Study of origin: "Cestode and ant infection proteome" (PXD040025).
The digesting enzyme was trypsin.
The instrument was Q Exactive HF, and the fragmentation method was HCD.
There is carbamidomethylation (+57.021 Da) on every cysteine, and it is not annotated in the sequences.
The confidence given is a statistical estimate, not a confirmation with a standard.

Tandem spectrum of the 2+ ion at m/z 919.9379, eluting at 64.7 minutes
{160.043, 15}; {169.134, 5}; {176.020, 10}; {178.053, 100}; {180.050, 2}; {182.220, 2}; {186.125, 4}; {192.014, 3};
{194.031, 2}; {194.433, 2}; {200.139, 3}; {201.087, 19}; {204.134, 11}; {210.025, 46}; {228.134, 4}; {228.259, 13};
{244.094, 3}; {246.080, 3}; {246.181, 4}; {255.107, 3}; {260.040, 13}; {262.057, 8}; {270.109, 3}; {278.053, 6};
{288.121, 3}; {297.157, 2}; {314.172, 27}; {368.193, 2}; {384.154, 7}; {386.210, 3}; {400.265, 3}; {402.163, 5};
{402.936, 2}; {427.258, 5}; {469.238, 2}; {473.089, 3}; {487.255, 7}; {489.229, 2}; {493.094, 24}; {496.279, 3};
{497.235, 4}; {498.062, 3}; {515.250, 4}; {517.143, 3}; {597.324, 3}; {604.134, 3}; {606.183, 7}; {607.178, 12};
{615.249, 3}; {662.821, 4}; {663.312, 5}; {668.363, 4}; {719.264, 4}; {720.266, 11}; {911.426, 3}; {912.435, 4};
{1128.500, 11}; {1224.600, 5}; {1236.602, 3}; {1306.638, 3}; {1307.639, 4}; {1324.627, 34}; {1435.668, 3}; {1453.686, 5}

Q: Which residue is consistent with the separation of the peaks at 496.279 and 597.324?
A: The match is threonine (T): gap 101.045, residue mass 101.048.

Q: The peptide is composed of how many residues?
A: Residues: 18.

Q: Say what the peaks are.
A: {"y2 +VK": 246.181, "y4 +SY": 496.279, "y5 +T": 597.324, "y6 +A": 668.363, "y8 +ED": 912.435, "y10 +SE": 1128.500, "y12 +PV": 1324.627, "y12 2+": 662.821, "y13 +E": 1453.686, "b3 +GGI": 228.134, "b5 +SA": 386.210, "b6 +E": 515.250, "y12-H2O": 1306.638, "y13-H2O": 1435.668, "b4-H2O": 297.157, "b5-H2O": 368.193, "b6-H2O": 497.235, "a3": 200.139, "a6": 487.255, "prec-NH3 2+": 911.426, "y12-H2O isotope": 1307.639}

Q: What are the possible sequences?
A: GGISAEPVSEEDATSYVK
Conf.: almost certain, 99%

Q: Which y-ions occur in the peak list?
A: y2, y4, y5, y6, y8, y10, y12 and y13.